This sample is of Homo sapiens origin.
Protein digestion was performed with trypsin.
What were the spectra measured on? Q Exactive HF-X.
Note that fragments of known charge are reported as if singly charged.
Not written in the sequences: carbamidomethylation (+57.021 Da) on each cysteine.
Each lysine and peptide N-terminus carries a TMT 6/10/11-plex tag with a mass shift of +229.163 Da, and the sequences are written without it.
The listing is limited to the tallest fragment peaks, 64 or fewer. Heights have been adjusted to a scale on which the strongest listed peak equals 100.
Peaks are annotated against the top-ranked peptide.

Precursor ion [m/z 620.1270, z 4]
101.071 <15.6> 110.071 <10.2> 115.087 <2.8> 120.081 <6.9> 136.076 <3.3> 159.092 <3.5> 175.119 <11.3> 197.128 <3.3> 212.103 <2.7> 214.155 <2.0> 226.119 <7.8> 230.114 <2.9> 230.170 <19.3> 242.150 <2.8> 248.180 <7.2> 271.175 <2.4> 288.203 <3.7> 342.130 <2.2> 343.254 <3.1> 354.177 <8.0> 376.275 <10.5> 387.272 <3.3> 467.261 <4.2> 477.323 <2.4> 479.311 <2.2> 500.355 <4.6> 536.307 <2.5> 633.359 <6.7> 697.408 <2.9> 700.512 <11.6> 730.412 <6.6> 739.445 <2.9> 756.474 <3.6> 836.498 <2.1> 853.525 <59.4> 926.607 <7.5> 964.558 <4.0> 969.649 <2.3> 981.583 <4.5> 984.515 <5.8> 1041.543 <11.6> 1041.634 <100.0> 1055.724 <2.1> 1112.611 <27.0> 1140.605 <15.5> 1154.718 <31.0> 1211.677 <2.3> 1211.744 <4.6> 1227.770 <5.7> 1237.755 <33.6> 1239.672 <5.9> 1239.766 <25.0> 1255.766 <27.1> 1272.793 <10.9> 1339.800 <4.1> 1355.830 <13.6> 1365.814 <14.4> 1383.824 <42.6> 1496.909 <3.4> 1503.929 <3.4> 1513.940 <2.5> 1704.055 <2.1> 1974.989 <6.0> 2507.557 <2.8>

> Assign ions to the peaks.
101.071: imm(Q)
175.119: y1
212.103: TQ-H2O internal
214.155: QI-CO internal
226.119: QP internal
230.114: TQ internal
230.170: whole tag
242.150: QI internal
271.175: y2-NH3
288.203: y2
342.130: PED internal
343.254: b1
354.177: QPQ internal
387.272: y3
467.261: QIQP internal
500.355: y4
700.512: b2
739.445: y6-NH3
756.474: y6
836.498: y7-NH3
853.525: y7
926.607: b4
964.558: y8-NH3
981.583: y8
1041.634: b5
1154.718: b6
1227.770: a7
1237.755: b7-H2O
1255.766: b7
1355.830: a8
1365.814: b8-H2O
1383.824: b8
1496.909: b9

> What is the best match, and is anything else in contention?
{"LKPEDITQIQPQQLVLR": 0.99}

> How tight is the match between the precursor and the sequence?
Taking 620.1268 as the calculated m/z, the error equals +0.2 ppm.